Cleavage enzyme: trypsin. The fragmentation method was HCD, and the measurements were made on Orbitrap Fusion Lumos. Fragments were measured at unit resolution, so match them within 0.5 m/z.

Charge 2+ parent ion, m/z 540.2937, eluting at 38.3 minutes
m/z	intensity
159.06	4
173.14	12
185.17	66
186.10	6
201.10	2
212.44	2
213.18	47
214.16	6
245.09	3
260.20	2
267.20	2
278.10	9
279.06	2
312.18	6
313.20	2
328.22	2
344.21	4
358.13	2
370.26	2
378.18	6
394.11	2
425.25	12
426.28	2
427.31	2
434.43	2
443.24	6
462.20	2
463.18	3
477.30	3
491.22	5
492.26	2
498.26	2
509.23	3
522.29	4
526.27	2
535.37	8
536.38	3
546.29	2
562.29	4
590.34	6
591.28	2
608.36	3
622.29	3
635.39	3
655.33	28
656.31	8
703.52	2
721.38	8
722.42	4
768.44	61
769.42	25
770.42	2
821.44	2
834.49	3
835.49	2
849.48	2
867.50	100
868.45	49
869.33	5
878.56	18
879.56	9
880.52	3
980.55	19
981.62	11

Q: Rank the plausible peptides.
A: VLVIDDFMK
How sure: very strong, 99%

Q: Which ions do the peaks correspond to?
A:
a2: 185.17
b2: 213.18
y2-H2O: 260.20
y2: 278.10
b3: 312.18
y3 or b4: 425.25
y5 or b6: 655.33
y6: 768.44
y6 M+1: 769.42
y7: 867.50
y7 M+1: 868.45
y8: 980.55
y8 M+1: 981.62

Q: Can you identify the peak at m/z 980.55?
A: What appears at m/z 980.55 is y8, namely the last 8 residues (LVIDDFMK), charge 1+.

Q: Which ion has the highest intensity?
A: mz=867.50; ion=y7; description=the last 7 residues (VIDDFMK), charge 1+

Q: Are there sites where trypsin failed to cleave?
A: None.

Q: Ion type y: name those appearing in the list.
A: y2, y6, y7 and y8.